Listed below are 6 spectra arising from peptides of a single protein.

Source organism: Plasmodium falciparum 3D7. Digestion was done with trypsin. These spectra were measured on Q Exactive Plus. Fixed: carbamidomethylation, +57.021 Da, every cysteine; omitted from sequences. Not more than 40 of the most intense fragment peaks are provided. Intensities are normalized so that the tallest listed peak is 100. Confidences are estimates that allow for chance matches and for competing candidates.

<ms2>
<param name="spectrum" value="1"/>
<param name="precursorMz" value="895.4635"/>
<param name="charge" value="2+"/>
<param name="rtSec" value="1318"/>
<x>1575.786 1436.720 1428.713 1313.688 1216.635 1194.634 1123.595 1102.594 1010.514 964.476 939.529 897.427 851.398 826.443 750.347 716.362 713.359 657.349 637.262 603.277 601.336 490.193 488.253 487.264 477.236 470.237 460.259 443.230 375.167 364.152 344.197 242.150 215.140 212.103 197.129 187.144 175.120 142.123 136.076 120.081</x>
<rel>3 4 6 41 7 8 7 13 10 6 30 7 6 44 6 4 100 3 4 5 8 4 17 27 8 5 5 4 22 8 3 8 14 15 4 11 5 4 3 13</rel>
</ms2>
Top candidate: ITFDPNYIIPEPQSR [99%]
Explained peaks:
mz,ion
120.081,imm(F)
136.076,imm(Y)
175.120,y1
187.144,a2
197.129,b2-H2O
212.103,int PN
215.140,b2
344.197,b3-H2O
364.152,int TFD
375.167,int PNY
470.237,y4-NH3
477.236,b4
487.264,y4
488.253,int PNYI
490.193,int DPNY
601.336,int PNYII
657.349,y11²⁺
713.359,y6
826.443,y7
851.398,b7
939.529,y8
964.476,b8
1102.594,y9
1216.635,y10
1313.688,y11
1428.713,y12
1575.786,y13

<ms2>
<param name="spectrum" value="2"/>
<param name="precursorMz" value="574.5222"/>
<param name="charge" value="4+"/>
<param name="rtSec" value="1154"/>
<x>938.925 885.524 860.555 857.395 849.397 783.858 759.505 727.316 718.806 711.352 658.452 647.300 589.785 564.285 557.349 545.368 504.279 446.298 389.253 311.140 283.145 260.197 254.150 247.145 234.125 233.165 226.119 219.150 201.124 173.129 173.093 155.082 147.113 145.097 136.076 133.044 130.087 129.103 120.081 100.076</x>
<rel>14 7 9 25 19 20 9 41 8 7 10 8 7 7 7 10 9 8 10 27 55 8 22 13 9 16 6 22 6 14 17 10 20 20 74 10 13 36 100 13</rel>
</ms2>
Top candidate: ATVFYFICDNSKTEDDNKK [99%]
Explained peaks:
mz,ion
120.081,imm(F)
129.103,y1-H2O
130.087,y1-NH3
133.044,imm(C(cam))
136.076,imm(Y)
145.097,a2
147.113,y1
155.082,b2-H2O
173.093,b2
173.129,int TV-CO
201.124,int TV
219.150,int VF-CO
247.145,int VF
254.150,b3-H2O
283.145,int FY-CO
311.140,int FY
389.253,y3
504.279,y4
564.285,b5-H2O
589.785,y10²⁺
647.300,y11²⁺
711.352,b6-H2O
718.806,y12-NH3²⁺
727.316,y12²⁺
783.858,y13²⁺
849.397,y7
857.395,y14²⁺
938.925,y15²⁺
Probably co-isolated: KKNPEVYTTLVSVIK, 3+, precursor 573.67. Ions: y2 260.197, y4 446.298, y5 545.368, y6 658.452, y7 759.505

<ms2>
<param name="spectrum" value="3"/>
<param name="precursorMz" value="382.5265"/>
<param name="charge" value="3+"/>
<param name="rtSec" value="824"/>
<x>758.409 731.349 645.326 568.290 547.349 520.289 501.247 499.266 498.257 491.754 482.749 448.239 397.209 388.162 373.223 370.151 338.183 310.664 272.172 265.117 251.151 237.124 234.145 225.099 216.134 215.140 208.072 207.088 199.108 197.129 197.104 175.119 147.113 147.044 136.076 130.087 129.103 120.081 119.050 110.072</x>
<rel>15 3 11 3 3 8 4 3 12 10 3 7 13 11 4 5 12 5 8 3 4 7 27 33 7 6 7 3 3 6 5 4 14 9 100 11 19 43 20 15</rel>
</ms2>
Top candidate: YSHLFTYSK [99%]
Explained peaks:
mz,ion
110.072,imm(H)
120.081,imm(F)
129.103,y1-H2O
130.087,y1-NH3
136.076,imm(Y)
147.113,y1
197.104,int SH-CO
199.108,y3²⁺
207.088,int SH-H2O
216.134,y2-H2O
225.099,int SH
234.145,y2
237.124,int TY-CO
251.151,int HL
265.117,int TY
338.183,int SHL
370.151,b3-H2O
388.162,b3
397.209,y3
448.239,y7²⁺
482.749,y8-H2O²⁺
491.754,y8²⁺
498.257,y4
499.266,int HLFT
501.247,b4
645.326,y5
731.349,b6-H2O
758.409,y6

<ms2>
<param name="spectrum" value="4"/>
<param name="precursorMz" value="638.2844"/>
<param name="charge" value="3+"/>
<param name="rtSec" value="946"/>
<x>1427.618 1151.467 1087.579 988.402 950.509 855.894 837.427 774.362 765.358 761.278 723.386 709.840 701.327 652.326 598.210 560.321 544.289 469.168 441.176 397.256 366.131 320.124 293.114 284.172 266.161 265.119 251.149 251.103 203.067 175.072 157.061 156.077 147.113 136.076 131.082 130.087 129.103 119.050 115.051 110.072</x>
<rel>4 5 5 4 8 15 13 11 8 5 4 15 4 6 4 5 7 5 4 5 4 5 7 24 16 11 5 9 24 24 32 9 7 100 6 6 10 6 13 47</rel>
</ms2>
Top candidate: SDYEDSEHINYYIHK [99%]
Explained peaks:
mz,ion
110.072,imm(H)
129.103,y1-H2O
130.087,y1-NH3
136.076,imm(Y)
147.113,y1
175.072,a2
203.067,b2
251.149,int HI
265.119,int YE-CO
266.161,y2-H2O
284.172,y2
293.114,int YE
366.131,b3
397.256,y3
441.176,int NYY
469.168,int DSEH
544.289,y8²⁺
560.321,y4
652.326,y10²⁺
701.327,y11-NH3²⁺
709.840,y11²⁺
723.386,y5
765.358,y12-H2O²⁺
774.362,y12²⁺
837.427,y6
855.894,y13²⁺
950.509,y7
1087.579,y8

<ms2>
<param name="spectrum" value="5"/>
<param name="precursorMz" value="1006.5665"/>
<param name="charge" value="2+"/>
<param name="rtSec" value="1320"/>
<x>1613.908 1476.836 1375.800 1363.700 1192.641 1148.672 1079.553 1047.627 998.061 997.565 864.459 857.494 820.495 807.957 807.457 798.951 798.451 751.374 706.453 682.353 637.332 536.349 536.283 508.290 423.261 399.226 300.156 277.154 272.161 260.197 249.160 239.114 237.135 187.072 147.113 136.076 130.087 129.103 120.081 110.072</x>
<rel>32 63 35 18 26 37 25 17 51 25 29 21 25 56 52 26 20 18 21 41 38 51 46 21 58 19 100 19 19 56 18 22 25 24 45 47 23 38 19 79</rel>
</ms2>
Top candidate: DAIVHTNLTNINGILYLK [99%]
Explained peaks:
mz,ion
110.072,imm(H)
129.103,y1-H2O
130.087,y1-NH3
136.076,imm(Y)
147.113,y1
187.072,b2
237.135,int VH
239.114,int HT
249.160,int LY-CO
260.197,y2
272.161,a3
277.154,int LY
300.156,b3
399.226,b4
423.261,y3
508.290,a5
536.283,b5
536.349,y4
637.332,b6
682.353,b13²⁺
706.453,y6
751.374,b7
798.451,y14-H2O²⁺
798.951,y14-H2O²⁺+i
807.457,y14²⁺
807.957,y14²⁺+i
820.495,y7
864.459,b8
997.565,precursor-H2O²⁺
998.061,precursor-NH3²⁺
1047.627,y9
1079.553,b10
1148.672,y10
1192.641,b11
1363.700,b13
1375.800,y12
1476.836,y13
1613.908,y14

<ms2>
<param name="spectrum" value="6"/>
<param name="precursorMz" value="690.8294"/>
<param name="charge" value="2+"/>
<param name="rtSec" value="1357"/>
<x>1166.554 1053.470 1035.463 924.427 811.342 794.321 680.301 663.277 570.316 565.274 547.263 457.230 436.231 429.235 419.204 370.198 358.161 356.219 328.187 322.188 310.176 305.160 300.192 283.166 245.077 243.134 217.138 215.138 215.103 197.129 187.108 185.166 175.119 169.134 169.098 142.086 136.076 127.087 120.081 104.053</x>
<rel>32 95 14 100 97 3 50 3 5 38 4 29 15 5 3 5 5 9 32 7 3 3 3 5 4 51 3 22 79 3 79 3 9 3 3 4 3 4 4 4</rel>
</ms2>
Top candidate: DVIELMDENFR [99%]
Explained peaks:
mz,ion
104.053,imm(M)
120.081,imm(F)
175.119,y1
187.108,a2
215.103,b2
215.138,int IE-CO
243.134,int IE
245.077,int DE
300.192,a3
305.160,y2-NH3
310.176,b3-H2O
322.188,y2
328.187,b3
356.219,int IEL
419.204,y3-NH3
429.235,a4
436.231,y3
457.230,b4
547.263,y4-H2O
565.274,y4
570.316,b5
663.277,y5-NH3
680.301,y5
794.321,y6-NH3
811.342,y6
924.427,y7
1035.463,y8-H2O
1053.470,y8
1166.554,y9

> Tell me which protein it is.
Gametocyte surface protein P230 (PFS230, P68874).